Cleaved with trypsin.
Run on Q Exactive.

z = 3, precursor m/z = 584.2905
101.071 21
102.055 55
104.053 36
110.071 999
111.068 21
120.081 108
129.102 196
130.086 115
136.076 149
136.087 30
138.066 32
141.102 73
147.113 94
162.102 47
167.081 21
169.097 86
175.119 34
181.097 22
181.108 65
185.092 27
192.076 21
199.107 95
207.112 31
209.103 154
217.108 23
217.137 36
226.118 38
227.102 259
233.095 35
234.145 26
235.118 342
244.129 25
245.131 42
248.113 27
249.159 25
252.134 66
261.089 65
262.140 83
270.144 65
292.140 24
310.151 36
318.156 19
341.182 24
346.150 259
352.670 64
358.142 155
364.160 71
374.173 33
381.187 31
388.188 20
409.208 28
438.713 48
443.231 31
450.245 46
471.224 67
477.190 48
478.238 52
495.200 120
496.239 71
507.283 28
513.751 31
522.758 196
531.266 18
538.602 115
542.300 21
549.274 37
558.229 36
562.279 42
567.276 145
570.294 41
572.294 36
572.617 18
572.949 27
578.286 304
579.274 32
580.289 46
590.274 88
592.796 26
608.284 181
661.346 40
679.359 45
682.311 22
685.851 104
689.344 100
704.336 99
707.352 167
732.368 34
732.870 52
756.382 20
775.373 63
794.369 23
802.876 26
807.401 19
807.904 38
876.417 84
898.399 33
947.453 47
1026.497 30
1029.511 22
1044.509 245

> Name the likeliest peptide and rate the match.
HPEMLVPATAHASFDK
How sure: near certain
Runners-up: none close

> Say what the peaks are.
102.06 → Imm-E
104.05 → Imm-M
110.07 → Imm-H
120.08 → Imm-F
129.10 → y1-H2O
130.09 → y1-NH3
141.10 → int(PA-CO)
147.11 → y1
169.10 → int(PA)
181.11 → int(AH-CO)
199.11 → int(PE-CO)
209.10 → int(AH)
217.11 → b2-H2O
217.14 → int(ML-CO)
227.10 → int(PE)
233.10 → int(EM-CO)
235.12 → b2
244.13 → y2-H2O
245.13 → int(ML)
252.13 → int(PAT-H2O)
261.09 → int(EM)
262.14 → y2
270.14 → int(PAT)
292.14 → int(TAH-H2O)
310.15 → int(TAH)
341.18 → int(PATA)
346.15 → b3-H2O
352.67 → y6^2+
358.14 → int(PEM)
364.16 → b3
374.17 → int(EML)
381.19 → int(ATAH)
388.19 → y7^2+
409.21 → y3
438.71 → y8^2+
471.22 → int(PEML)
477.19 → b4-H2O
478.24 → int(PATAH)
495.20 → b4
496.24 → y4
513.75 → y10-H2O^2+
522.76 → y10^2+
538.60 → y15^3+
549.27 → int(PATAHA)
567.28 → y5
570.29 → int(PEMLV)
572.29 → y11^2+
578.29 → precursor-H2O^3+
580.29 → a5
590.27 → b5-H2O
592.80 → b11^2+
608.28 → b5
679.36 → a6
689.34 → b6-H2O
704.34 → y6
707.35 → b6
775.37 → y7
802.88 → b15^2+
807.40 → y15^2+
876.42 → y8
947.45 → y9
1026.50 → y10-H2O
1029.51 → b10-H2O
1044.51 → y10